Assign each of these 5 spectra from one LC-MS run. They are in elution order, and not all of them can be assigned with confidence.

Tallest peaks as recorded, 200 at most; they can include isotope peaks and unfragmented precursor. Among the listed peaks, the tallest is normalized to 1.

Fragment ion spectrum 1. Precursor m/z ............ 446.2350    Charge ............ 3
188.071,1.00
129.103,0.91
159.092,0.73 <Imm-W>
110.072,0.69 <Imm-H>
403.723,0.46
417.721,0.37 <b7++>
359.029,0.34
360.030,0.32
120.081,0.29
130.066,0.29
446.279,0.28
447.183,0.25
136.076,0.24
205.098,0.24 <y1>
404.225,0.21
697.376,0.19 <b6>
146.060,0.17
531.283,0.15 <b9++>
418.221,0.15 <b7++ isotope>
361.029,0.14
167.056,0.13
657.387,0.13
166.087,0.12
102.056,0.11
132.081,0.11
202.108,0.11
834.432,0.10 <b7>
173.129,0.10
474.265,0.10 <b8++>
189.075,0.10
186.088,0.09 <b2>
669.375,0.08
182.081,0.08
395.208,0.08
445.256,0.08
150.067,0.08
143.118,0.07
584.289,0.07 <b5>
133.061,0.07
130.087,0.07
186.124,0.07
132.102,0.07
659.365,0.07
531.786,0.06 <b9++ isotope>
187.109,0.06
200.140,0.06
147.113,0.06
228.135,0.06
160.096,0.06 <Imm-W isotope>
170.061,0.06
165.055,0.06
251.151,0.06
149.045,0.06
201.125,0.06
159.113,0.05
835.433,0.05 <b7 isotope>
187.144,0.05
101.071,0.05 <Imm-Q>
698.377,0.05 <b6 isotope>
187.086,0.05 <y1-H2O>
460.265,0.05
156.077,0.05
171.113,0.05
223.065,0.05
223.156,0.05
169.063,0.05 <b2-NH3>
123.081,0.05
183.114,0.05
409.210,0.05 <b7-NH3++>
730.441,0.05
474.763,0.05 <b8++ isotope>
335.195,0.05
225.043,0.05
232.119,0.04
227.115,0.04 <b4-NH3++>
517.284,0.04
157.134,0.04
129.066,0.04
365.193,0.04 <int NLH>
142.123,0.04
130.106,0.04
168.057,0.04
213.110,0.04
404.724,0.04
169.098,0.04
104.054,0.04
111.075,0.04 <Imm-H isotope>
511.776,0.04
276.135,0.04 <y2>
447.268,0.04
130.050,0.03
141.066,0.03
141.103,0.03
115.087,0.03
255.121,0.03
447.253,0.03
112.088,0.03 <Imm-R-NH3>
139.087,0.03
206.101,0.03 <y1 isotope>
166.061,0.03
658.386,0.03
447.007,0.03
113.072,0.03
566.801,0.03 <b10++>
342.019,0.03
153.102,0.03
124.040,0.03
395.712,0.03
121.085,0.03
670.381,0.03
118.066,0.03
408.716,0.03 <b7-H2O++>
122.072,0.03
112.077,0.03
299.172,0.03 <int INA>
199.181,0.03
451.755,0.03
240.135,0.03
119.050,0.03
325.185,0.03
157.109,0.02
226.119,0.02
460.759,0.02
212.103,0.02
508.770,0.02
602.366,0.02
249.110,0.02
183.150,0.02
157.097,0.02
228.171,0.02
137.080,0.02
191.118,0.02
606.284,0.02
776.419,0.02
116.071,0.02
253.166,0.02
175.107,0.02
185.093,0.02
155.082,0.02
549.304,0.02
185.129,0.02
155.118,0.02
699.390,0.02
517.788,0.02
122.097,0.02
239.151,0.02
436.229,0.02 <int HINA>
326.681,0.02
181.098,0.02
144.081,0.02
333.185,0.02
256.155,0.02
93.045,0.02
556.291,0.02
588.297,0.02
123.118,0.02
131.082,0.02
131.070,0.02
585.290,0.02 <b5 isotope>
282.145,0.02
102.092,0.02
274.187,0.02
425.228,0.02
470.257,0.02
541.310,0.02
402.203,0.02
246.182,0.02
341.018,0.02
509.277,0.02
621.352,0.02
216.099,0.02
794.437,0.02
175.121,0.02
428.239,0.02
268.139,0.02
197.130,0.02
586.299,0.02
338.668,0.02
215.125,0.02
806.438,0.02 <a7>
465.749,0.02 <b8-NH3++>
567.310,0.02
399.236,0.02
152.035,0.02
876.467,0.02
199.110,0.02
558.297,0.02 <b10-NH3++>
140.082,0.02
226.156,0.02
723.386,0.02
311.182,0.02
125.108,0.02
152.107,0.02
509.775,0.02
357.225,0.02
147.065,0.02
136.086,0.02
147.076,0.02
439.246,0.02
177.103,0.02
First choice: GQQRNLHINAW (confident, 98%)
Intensity explained: 26%; Residues whose order the peaks leave open: G1-Q2, Q3-N5

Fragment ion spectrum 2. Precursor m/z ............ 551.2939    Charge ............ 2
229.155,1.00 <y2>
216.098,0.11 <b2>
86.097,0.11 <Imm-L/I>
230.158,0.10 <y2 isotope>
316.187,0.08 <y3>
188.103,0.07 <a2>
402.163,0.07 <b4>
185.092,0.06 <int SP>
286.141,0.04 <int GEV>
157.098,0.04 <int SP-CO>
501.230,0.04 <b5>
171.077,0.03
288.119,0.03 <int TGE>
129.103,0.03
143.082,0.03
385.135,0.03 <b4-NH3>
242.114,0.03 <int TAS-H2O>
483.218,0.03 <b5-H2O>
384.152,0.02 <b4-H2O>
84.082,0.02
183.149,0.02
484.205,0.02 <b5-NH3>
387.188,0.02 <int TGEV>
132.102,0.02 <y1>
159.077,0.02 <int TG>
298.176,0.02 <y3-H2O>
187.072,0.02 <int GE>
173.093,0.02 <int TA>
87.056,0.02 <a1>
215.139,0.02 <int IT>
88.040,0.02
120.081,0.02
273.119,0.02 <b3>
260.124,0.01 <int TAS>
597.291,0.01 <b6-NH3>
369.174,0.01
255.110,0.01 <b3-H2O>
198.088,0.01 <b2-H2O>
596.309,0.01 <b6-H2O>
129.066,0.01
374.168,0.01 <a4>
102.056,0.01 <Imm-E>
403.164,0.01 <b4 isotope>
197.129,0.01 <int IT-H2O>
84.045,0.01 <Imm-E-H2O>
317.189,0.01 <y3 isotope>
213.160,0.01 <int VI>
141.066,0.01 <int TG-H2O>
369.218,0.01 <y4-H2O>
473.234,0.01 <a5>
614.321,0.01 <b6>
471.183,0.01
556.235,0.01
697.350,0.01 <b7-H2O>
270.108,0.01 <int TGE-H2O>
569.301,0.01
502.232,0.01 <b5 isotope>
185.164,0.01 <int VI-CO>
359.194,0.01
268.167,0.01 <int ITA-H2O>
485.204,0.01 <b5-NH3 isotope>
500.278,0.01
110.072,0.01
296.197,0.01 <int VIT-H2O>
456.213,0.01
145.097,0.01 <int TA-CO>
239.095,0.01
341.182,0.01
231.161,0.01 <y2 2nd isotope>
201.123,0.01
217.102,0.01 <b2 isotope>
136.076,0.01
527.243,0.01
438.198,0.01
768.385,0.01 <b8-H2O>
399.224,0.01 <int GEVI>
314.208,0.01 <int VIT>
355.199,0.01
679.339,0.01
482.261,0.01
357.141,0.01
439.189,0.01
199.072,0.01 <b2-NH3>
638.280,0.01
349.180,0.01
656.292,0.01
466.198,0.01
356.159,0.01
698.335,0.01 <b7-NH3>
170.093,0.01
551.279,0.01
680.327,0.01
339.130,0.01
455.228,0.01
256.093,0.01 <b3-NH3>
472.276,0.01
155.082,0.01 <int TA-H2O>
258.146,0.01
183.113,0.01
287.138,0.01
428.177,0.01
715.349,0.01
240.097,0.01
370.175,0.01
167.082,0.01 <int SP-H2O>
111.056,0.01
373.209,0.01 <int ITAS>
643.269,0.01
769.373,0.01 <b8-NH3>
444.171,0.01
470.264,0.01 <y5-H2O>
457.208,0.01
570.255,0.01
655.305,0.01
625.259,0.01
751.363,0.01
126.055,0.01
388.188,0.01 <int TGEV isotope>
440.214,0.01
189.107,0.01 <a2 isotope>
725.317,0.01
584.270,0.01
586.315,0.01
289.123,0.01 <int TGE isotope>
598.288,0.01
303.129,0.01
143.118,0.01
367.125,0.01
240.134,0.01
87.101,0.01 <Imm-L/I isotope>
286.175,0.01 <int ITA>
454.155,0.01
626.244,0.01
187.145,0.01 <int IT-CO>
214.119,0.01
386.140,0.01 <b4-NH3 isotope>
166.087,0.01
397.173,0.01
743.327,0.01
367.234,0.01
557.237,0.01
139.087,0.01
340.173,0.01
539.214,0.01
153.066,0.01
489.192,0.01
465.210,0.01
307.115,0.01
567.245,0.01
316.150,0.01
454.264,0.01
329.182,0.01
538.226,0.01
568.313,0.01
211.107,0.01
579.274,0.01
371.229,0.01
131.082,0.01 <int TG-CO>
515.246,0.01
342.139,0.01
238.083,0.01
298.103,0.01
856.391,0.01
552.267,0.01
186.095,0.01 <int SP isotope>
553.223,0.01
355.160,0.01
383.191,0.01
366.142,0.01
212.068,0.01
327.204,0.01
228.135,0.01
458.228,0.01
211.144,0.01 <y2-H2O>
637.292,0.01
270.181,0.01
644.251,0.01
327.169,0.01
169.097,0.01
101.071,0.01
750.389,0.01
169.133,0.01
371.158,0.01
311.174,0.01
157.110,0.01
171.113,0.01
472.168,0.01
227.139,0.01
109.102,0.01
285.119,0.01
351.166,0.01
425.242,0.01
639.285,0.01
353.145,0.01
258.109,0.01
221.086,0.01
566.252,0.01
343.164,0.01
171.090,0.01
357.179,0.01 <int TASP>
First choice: NTGEVITASPL (confident, 99%)
Intensity explained: 77%; Residues whose order the peaks leave open: N1-T2, T7-A8

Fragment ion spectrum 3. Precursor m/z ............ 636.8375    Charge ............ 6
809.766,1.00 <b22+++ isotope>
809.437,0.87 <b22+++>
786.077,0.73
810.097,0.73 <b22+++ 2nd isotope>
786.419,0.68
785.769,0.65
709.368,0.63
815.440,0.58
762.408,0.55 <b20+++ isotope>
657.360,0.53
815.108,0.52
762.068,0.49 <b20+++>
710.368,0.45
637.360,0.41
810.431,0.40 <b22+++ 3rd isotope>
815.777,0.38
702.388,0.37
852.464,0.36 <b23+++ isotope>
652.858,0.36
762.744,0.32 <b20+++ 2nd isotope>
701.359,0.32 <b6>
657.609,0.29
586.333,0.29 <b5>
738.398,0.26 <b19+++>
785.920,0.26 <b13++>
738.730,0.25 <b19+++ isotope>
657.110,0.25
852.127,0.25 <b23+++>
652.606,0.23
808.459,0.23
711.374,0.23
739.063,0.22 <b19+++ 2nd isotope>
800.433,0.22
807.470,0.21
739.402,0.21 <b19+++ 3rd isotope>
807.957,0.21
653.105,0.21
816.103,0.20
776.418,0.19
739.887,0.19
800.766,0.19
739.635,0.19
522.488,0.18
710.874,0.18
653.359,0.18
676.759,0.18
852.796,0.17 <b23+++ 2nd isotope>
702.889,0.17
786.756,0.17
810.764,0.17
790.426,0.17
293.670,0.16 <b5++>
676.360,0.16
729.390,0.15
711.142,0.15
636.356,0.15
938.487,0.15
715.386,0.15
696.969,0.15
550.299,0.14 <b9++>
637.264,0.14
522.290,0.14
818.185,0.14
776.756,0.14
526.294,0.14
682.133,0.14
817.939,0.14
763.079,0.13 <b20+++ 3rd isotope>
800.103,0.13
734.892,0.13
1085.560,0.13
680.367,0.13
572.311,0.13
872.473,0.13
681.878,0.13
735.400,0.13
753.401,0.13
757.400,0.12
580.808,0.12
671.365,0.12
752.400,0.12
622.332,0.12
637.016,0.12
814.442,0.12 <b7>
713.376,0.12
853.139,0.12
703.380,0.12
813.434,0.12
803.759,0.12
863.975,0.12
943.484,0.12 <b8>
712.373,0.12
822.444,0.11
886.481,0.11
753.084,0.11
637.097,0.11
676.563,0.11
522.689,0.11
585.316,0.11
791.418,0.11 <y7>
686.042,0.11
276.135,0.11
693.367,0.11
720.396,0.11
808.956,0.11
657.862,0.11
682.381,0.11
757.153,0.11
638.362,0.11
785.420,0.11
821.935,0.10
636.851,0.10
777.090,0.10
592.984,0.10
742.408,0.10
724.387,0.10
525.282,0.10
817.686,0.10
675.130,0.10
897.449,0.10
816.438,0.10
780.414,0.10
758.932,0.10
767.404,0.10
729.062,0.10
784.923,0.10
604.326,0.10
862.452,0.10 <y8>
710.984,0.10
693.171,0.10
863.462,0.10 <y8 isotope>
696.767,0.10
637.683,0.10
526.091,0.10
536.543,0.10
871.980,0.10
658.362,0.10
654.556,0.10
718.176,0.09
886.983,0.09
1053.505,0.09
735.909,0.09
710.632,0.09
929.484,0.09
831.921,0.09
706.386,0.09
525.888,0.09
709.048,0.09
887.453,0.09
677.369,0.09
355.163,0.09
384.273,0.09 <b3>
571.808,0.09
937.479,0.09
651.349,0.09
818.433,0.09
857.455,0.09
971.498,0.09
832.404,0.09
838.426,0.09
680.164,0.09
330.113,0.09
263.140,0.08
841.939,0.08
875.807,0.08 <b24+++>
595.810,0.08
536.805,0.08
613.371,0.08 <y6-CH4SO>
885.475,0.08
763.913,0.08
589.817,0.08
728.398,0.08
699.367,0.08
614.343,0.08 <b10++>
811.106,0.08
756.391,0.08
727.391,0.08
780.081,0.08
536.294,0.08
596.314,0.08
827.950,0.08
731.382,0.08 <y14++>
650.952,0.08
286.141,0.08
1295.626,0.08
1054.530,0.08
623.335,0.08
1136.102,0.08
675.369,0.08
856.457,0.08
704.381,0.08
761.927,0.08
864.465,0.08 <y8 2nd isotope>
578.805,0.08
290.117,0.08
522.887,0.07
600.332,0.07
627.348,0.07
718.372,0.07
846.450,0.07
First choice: RVKSDDLERKLETARQESAAAAKAVDDANKQM[+15.9949]AAL (probable, 90%)
Intensity explained: 26%; Residues whose order the peaks leave open: R1-K3, S4-D5, L11-T13, A14-A19, V25-D27, N29-L35

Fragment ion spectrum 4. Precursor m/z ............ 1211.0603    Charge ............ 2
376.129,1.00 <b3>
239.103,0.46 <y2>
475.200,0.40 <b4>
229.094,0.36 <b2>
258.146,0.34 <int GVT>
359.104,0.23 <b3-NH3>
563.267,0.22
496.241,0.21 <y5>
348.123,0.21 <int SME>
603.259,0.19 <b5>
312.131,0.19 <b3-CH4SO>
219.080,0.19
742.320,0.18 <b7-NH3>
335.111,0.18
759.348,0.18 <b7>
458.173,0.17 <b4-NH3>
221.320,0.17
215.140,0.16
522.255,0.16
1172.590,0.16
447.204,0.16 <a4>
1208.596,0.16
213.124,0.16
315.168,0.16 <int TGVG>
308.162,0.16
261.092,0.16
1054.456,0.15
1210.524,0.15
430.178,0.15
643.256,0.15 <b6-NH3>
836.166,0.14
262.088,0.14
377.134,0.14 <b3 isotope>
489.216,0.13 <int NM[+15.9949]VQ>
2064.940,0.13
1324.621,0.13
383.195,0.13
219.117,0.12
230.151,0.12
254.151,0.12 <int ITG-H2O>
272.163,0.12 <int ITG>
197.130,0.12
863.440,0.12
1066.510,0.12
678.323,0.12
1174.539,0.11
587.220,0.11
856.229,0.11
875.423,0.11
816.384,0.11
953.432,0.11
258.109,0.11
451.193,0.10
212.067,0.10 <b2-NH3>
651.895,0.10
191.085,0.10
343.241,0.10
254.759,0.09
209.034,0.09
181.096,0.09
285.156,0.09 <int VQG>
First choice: NNM[+15.9949]VQGVTKGYEQSMEITGVGY (probable, 90%)
Intensity explained: 51%; Residues whose order the peaks leave open: G6-V7, T8-I17, T18-V20, G21-Y22

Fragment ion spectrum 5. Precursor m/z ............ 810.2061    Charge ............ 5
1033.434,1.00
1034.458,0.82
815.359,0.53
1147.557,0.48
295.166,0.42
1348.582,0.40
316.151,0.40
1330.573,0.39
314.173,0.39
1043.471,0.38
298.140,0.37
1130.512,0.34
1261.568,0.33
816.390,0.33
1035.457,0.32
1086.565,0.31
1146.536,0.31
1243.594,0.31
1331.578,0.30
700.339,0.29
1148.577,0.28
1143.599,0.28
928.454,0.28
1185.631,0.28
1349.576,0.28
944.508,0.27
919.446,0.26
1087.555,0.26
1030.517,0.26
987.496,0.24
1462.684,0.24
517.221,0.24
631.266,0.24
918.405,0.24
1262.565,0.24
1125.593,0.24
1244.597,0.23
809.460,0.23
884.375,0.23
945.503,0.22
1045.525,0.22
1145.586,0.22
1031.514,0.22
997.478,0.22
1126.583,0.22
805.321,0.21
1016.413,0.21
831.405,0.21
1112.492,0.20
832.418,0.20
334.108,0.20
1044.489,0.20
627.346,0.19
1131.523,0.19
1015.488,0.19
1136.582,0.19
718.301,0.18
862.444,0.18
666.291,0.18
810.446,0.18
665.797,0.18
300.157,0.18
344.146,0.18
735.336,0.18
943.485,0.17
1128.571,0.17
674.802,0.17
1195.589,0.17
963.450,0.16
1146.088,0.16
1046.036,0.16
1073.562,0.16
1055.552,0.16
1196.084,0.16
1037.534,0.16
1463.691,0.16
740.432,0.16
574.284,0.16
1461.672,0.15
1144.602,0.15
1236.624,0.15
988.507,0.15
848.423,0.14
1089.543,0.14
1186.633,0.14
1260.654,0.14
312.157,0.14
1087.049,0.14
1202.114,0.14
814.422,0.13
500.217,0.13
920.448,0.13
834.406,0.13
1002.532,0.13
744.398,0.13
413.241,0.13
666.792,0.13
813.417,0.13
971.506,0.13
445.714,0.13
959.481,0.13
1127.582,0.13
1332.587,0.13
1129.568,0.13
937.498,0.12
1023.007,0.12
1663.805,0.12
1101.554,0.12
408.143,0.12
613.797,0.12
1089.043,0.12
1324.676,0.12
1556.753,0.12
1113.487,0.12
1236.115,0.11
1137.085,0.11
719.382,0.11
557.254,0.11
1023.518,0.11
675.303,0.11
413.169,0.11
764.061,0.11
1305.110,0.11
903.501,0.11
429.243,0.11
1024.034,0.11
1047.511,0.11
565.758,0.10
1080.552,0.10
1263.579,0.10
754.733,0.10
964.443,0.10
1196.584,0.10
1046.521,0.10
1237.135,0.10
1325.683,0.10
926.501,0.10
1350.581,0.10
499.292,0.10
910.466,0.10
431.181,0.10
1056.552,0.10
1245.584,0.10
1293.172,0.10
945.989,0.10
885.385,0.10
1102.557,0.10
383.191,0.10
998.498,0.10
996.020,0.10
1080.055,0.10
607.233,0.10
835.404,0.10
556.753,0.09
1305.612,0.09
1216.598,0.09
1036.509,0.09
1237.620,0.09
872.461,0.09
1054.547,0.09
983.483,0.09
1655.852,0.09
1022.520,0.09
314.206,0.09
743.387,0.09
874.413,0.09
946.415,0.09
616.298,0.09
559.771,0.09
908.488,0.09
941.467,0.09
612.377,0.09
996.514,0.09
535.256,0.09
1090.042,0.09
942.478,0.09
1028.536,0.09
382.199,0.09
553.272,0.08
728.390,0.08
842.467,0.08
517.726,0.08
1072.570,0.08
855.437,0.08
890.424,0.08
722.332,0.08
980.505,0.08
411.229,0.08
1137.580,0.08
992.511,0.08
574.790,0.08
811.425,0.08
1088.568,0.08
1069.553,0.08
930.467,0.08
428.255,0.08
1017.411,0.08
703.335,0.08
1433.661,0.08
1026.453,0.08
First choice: no peptide assigned

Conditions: The sample was obtained from Nitrospira moscoviensis. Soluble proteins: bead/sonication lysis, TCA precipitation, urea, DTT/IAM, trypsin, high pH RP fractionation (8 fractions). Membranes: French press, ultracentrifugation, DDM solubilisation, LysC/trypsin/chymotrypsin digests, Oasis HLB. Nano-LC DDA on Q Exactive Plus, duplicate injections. Sample details: strain: M-1; genome: NZ_CP011801.1; material: cells; medium: NOB mineral salts medium with nitrite; setting: membrane bioreactor, steady state; extract: membrane protein fraction (DDM solubilised). The digestion used chymotrypsin.